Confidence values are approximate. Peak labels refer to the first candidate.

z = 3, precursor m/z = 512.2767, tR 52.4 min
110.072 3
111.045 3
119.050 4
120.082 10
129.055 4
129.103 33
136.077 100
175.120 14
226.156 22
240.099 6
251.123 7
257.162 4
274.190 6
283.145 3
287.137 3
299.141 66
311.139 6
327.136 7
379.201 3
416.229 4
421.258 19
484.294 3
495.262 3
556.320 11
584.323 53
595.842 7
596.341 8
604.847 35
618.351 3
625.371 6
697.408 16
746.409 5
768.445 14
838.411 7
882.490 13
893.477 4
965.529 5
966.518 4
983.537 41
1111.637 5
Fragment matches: y(1) 175.120, y(2) 274.190, y(3) 421.258, y(4) 584.323, y(5) 697.408, y(6) 768.445, y(7) 882.490, y(8) 983.537, y(9) 1111.637, y(9) 2+ 556.320, y(10) 2+ 604.847, b(2) 327.136, b(7) 838.411, y(2)-NH3 257.162, y(8)-H2O 965.529, y(8)-NH3 966.518, y(10)-H2O 2+ 595.842, a(2) 299.141, internal PK 226.156, internal YF-CO 283.145, internal TNA 287.137, internal YF 311.139, internal ALYF 495.262, internal PKTNAL 625.371, F immonium 120.082, Y immonium 136.077, y(10)-H2O 2+ iso1 596.341
Likeliest peptide: YYPKTNALYFVR
Estimated probability: 0.99
Modifications: none; Elemental formula: C75H107N17O18; Precursor mass error: +6.7 ppm; Bond coverage: 10 of 11; Organism: Homo sapiens; Neutral mass: 1533.808 Da

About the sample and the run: Sample organism: Homo sapiens. The digest was prepared with trypsin. Fragmentation: HCD.